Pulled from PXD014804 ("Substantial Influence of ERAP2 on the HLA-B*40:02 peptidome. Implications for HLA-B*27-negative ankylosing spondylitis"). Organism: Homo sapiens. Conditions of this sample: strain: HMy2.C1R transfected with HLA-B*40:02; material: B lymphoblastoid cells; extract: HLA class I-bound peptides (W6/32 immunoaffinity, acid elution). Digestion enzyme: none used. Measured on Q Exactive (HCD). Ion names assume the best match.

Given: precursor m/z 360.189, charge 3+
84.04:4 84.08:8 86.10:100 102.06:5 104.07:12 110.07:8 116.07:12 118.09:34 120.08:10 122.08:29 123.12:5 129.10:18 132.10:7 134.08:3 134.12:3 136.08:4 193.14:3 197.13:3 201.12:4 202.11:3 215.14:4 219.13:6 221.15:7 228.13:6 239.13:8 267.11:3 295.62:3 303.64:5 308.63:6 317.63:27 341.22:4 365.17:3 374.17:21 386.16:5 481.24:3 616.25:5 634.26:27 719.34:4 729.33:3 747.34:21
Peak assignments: 84.04 imm(E-H2O), 86.10 imm(L/I), 102.06 imm(E), 110.07 imm(H), 118.09 y1, 197.13 int(LT-H2O), 201.12 y2-H2O, 215.14 int(LT), 219.13 y2, 267.11 b2, 308.63 b5-H2O++, 317.63 b5++, 365.17 b6-H2O++, 374.17 b6++, 386.16 b3-H2O, 481.24 b8++, 616.25 b5-H2O, 634.26 b5, 719.34 a6, 729.33 b6-H2O, 747.34 b6
Assignment: HEHTEILTV
Estimated confidence: firm
Modifications: none
Formula: C47H75N13O16
Theoretical neutral mass: 1077.5455 Da
Intensity explained: 67%
Bonds covered: 5 of 8
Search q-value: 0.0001
Taxon: Homo sapiens
Residues the ladder does not order: H1-E2, H3-E5